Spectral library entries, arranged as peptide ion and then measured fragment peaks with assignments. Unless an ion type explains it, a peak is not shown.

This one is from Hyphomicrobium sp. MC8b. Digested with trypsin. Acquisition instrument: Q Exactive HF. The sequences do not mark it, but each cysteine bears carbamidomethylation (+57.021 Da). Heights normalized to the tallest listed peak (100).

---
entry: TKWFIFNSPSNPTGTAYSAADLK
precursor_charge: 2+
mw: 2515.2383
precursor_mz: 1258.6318
mass_to_charge: [1194.61, 1492.73, 563.30, 604.33, 334.15, 260.20, 996.49, 416.23, 1579.74, 1693.81, 230.15, 676.38, 447.24, 767.39, 1840.85, 1322.63, 838.43, 1953.92, 1024.52, 306.16, 591.28, 375.22]
h: [100, 99, 56, 51, 43, 38, 37, 37, 37, 35, 33, 31, 20, 17, 17, 15, 15, 12, 12, 11, 11, 10]
ion: ["y12", "y15", "b4", "y6", "int(WF)", "y2", "y10", "b3", "y16", "y17", "b2", "b5", "int(WFI)", "y7", "y18", "b11", "y8", "y19", "b8", "int(WF-CO)", "int(PTGTAY)", "y3"]
Estimated probability: 0.99